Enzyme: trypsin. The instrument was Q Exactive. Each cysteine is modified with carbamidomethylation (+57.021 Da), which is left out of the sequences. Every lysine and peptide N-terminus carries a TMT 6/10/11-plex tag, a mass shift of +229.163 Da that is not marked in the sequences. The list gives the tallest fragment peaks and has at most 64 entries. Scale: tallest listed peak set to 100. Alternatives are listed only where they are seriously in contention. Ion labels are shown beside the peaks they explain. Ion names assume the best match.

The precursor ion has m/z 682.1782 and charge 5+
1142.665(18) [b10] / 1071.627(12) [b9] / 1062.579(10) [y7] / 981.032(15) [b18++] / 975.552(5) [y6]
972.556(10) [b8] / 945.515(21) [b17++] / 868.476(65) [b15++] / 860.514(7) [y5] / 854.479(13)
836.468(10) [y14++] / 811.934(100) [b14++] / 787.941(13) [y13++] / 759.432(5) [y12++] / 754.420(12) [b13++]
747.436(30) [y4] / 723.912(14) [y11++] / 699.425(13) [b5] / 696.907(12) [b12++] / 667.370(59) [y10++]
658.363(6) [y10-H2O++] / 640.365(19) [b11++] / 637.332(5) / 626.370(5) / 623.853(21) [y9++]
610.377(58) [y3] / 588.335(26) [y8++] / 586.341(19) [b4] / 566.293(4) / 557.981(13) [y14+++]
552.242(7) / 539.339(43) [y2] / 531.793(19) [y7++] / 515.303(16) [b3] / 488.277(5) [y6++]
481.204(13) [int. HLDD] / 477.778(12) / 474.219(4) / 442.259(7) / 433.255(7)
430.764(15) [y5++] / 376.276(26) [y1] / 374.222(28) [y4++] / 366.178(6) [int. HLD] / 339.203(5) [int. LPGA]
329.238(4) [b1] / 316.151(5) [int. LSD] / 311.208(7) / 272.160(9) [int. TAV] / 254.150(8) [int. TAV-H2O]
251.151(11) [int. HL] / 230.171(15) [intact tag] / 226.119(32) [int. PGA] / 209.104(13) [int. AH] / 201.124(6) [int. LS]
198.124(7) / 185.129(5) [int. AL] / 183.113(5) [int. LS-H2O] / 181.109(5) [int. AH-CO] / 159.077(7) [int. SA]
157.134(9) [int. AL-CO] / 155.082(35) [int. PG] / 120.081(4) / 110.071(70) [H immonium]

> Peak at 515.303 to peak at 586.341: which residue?
Gap of 71.038 observed, consistent with residue mass 71.037 for alanine (A).

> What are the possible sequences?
{"VADALTTAVAHLDDLPGALSALSDLHAYK": "confident"}